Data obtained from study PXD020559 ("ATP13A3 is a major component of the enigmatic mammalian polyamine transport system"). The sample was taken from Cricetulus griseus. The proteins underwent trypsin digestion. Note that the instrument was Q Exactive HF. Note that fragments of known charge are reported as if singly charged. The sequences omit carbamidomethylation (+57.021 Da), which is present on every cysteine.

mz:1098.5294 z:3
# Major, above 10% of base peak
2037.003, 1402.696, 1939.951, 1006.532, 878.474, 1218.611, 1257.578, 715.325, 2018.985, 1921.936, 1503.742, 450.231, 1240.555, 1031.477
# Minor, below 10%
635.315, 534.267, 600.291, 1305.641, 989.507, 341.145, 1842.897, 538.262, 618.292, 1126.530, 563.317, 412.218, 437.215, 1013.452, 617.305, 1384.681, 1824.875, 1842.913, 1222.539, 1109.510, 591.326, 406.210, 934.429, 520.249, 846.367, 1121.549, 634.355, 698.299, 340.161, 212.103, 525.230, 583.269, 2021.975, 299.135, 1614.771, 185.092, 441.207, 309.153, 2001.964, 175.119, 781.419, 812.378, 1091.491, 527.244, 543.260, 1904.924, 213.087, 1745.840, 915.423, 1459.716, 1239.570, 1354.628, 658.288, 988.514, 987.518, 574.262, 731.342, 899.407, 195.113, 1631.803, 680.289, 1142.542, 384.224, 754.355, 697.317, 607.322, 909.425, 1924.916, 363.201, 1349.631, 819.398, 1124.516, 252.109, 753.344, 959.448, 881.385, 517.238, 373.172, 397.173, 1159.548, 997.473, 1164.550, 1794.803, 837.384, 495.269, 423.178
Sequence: DKENLDPSNLMPPPNQTPSPDQPFALSTSR
Assignment confidence: confident
Formula: C141H221N39O50S; Mass error: -0.2 ppm; Backbone bonds with an ion: 24 of 29; Protein's organism: Cricetulus griseus; Stretches of unproven order: D1-E3, N4-D6, T28-S29
Fragment annotation: 175.119 y(1), 185.092 int. PS, 195.113 int. PP, 212.103 int. PN, 213.087 int. DP, 299.135 int. PSN, 340.161 int. PNQ, 341.145 int. PDQ, 363.201 y(3), 373.172 b(3), 397.173 int. PSPD, 406.210 int. PPPN, 412.218 int. PSNL, 437.215 int. PPNQ, 441.207 b(8)-H2O^2, 450.231 y(4), 525.230 int. PSPDQ, 534.267 int. PPPNQ, 538.262 int. PPNQT, 543.260 int. PSNLM, 563.317 y(5), 583.269 b(5)-NH3, 634.355 y(6), 635.315 int. PPPNQT, 697.317 b(6)-H2O, 698.299 b(6)-NH3, 715.325 b(6), 781.419 y(7), 812.378 b(7), 878.474 y(8), 899.407 b(8), 988.514 y(9)-H2O, 989.507 y(9)-NH3, 1006.532 y(9), 1013.452 b(9), 1109.510 b(10)-NH3, 1121.549 y(10), 1126.530 b(10), 1218.611 y(11), 1239.570 b(11)-H2O, 1240.555 b(11)-NH3, 1257.578 b(11), 1305.641 y(12), 1354.628 b(12), 1384.681 y(13)-H2O, 1402.696 y(13), 1503.742 y(14), 1614.771 y(15)-NH3, 1631.803 y(15), 1745.840 y(16), 1824.875 y(17)-H2O, 1842.897 y(17), 1921.936 y(18)-H2O, 1939.951 y(18), 2018.985 y(19)-H2O, 2037.003 y(19)